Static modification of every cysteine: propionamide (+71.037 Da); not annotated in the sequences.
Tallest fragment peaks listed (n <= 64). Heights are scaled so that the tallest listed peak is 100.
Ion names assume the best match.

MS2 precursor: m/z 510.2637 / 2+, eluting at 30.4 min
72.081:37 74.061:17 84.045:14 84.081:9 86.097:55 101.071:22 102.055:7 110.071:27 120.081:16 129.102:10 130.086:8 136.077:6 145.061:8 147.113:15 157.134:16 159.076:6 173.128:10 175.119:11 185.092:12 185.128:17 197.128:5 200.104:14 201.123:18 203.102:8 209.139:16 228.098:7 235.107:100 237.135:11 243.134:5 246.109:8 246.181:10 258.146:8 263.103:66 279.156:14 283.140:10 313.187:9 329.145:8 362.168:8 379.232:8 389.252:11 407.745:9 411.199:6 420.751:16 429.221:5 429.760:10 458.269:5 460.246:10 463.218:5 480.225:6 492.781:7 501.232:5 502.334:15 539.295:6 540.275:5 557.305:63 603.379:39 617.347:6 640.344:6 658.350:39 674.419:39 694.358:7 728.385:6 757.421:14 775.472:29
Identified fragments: {"y1": 147.11, "y4": 460.25, "y5": 557.31, "y5^2": 279.16, "y6": 658.35, "y7": 757.42, "b2": 263.10, "b3": 362.17, "b4": 463.22, "y1-H2O": 129.10, "y1-NH3": 130.09, "y2-NH3": 258.15, "y5-NH3": 540.28, "y6-H2O": 640.34, "a2": 235.11, "internal VT-CO": 173.13, "internal VT": 201.12, "internal PGQ": 283.14, "internal PGQQ": 411.20, "imm. V": 72.08, "imm. T": 74.06, "imm. Q-NH3": 84.05, "imm. K-NH3": 84.08, "imm. Q": 101.07, "imm. F": 120.08}
Likeliest peptide: DFVTPGQQK
Probability correct: 0.99
PTMs: none
Chemical formula: C45H70N12O15
Error: +4.4 ppm
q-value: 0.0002
Protein: Transmembrane protein 109 (TMEM109, Q29RH9)
Position in protein: 38-46
Observed mass: 1018.513 Da

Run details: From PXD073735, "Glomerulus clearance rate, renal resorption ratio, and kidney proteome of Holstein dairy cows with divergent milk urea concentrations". Taxon: Bos taurus. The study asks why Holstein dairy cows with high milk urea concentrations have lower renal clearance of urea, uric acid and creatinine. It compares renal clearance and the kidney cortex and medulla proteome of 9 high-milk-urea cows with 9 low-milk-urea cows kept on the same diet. Experimental condition: strain: German Holstein; material: kidney cortex and medulla; medium: total mixed ration, 15% crude protein. The protease here was trypsin. Tandem mass spectra were obtained on Q Exactive HF.